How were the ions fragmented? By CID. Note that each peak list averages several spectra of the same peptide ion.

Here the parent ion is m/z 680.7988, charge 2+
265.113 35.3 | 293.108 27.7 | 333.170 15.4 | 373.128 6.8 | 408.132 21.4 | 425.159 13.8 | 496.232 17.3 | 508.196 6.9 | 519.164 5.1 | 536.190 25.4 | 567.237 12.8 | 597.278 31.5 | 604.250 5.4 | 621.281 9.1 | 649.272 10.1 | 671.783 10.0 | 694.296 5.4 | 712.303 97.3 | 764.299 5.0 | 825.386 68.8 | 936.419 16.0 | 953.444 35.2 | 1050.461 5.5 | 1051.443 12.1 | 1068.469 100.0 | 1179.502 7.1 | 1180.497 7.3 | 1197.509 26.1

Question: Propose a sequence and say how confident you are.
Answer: YEDQIDTYGEK, confident

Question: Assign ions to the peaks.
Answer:
265.113,a(2)
293.108,b(2)
333.170,y(3)
373.128,internal EDQ
408.132,b(3)
496.232,y(4)
508.196,a(4)
519.164,b(4)-NH3
536.190,b(4)
597.278,y(5)
621.281,a(5)
649.272,b(5)
671.783,prec-H2O²⁺
694.296,y(6)-H2O
712.303,y(6)
764.299,b(6)
825.386,y(7)
936.419,y(8)-NH3
953.444,y(8)
1050.461,y(9)-H2O
1051.443,y(9)-NH3
1068.469,y(9)
1179.502,y(10)-H2O
1180.497,y(10)-H2O 13C
1197.509,y(10)

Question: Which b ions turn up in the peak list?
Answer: b2, b3, b4, b5 and b6.

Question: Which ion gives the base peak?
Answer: Peak m/z 1068.469 -> y(9): the last 9 residues (DQIDTYGEK), charge 1+.